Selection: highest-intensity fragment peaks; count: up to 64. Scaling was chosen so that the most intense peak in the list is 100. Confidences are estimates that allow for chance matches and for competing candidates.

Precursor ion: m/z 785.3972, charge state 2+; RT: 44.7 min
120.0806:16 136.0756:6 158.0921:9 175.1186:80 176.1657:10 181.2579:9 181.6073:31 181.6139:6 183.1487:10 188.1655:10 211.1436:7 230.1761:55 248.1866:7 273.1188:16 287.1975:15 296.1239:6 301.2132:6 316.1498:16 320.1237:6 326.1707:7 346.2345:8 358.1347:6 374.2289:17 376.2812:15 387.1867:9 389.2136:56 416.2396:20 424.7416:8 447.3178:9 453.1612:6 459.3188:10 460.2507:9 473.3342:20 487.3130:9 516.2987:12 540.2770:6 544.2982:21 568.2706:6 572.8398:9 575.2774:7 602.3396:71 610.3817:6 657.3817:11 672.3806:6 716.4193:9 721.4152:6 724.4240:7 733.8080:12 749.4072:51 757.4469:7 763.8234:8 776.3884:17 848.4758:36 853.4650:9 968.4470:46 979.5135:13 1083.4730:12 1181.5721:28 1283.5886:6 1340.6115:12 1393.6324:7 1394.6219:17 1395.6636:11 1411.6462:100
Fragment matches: y1 = 175.1186, y3 = 389.2136, y8 = 968.4470, y9 = 1083.4730, y11 = 1283.5886, b2 = 374.2289, b3 = 487.3130, b4 = 602.3396, b5 = 749.4072, b6 = 848.4758, b7 = 979.5135, b9 = 1181.5721, b11 = 1395.6636, y1-NH3 = 158.0921, y2-NH3 = 273.1188, a2 = 346.2345, a3 = 459.3188, precursor-H2O^2 = 776.3884, internal-SID = 316.1498, Imm-F = 120.0806
Suggested sequence: (+229.16)-GSIDFVMSDVDR
Reliability: 99%
Chemical formula: C64[13C]4H109N16[15N]O23S
Theoretical neutral mass: 1568.7707 Da
Precursor mass error: +5.8 ppm
Matched intensity: 48%
Bonds covered: 9 of 11
Source protein: NADH-quinone oxidoreductase subunit C/D (nuoC, Q8XCW9)
Cleavage: one end was not made by the enzyme

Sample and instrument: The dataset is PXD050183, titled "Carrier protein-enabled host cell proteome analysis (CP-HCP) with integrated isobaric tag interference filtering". The sample originates from Escherichia coli. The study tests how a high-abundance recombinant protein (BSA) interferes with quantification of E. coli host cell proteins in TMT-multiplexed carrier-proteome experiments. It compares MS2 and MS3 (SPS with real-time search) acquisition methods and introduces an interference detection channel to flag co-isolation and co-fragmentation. Conditions of this sample: strain: DH5-alpha; material: cell lysate digest; medium: LB broth. Peptides were produced with trypsin as the protease. Recorded with HCD fragmentation (instrument: Orbitrap Fusion).